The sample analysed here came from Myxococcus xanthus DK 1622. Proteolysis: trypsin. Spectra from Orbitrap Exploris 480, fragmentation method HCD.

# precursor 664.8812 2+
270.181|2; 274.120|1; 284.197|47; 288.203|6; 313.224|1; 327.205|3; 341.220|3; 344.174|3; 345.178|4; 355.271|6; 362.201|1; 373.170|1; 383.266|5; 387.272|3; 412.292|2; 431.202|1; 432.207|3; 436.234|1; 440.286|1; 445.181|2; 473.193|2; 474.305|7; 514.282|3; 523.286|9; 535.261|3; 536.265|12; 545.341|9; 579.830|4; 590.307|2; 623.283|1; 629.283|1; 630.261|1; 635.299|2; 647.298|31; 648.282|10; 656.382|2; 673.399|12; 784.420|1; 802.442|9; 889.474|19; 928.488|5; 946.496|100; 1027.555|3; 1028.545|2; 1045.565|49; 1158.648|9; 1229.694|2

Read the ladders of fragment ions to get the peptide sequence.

With m/z 664.8812 and charge 2+, the precursor has a neutral mass of 1327.748 Da.

y series | from C-terminus | start H2O + H+ (19.018):
y2 288.203: +269.185 = a gap consistent with L/I + R
y3 387.272: +99.069 = V
y4 474.305: +87.033 = S
y5 545.341: +71.036 = A
y6 673.399: +128.058 = Q
y7 802.442: +129.043 = E
y8 889.474: +87.032 = S
y9 946.496: +57.022 = G
y10 1045.565: +99.069 = V
y11 1158.648: +113.083 = L/I
y12 1229.694: +71.046 = A
Gap from the last y ion to MH+: 99.06 = V

b series, reading in from the N-terminus, initial value a proton (1.007):
b(n) 284.197: +283.190 = an unread stretch
b(n) 383.266: +99.069 = V
b(n) 440.286: +57.020 = G
b(n) 784.420: +344.134 = an unread stretch

Reading, N- to C-terminus: VALVGSEQASV<269.185> (unresolved stretches are given as masses). Leu and Ile weigh the same, so both are written L.

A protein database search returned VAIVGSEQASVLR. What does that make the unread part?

The gap of 269.185 is LR, calculated 269.185.
Total: 1327.746 Da calculated, 1327.748 Da from the precursor.

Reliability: very high
Peak labels: [(946.50, "y9+"), (1045.57, "y10+"), (284.20, "b3+"), (889.47, "y8+"), (673.40, "y6+"), (545.34, "y5+"), (523.29, "y10++"), (802.44, "y7+"), (1158.65, "y11+"), (474.31, "y4+"), (288.20, "y2+"), (355.27, "a4+"), (383.27, "b4+"), (928.49, "y9-H2O+"), (579.83, "y11++"), (341.22, "AIVG internal"), (387.27, "y3+"), (514.28, "y10-H2O++"), (1027.56, "y10-H2O+"), (270.18, "IVG internal"), (1229.69, "y12+"), (1028.55, "y10-NH3+"), (412.29, "a5+"), (440.29, "b5+"), (373.17, "VGSE internal"), (784.42, "b8+"), (436.23, "y8-H2O++")]